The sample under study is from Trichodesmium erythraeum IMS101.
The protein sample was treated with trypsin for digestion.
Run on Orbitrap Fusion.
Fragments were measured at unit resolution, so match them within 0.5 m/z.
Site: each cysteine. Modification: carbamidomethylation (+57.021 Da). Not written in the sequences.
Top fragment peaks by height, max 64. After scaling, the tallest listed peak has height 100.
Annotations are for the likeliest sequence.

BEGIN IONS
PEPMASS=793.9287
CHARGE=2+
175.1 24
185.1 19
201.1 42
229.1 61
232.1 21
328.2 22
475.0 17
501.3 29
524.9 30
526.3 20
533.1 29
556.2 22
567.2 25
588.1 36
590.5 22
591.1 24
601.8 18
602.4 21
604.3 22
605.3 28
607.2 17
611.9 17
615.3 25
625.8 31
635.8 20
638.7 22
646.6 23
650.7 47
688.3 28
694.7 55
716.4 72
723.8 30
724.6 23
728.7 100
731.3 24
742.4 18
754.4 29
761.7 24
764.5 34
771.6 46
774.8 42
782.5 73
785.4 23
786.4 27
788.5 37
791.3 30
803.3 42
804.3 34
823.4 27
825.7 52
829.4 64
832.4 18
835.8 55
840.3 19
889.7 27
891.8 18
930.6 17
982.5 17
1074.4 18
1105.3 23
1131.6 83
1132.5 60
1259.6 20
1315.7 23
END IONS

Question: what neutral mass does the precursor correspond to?
Evaluating 2 × (m/z − 1.00728) gives 1585.843 Da.

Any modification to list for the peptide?
Modifications to report: none.

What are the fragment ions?
175.1 = y1 +R, 615.3 = y5, 716.4 = y6 +T, 829.4 = y7 +I, 930.6 = y8 +T, 1074.4 = y10 +GS, 1131.6 = y11 +G, 1259.6 = y12 +Q, 229.1 = b2 +DI, 328.2 = b3 +V, 201.1 = a2, 1132.5 = y11 isotope

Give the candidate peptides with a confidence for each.
DIVQGGSTITQQLAR
Confidence: 99%

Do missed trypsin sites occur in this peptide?
No missed cleavages.

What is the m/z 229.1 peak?
m/z 229.1 corresponds to b2, i.e. the first 2 residues (DI), charge 1+.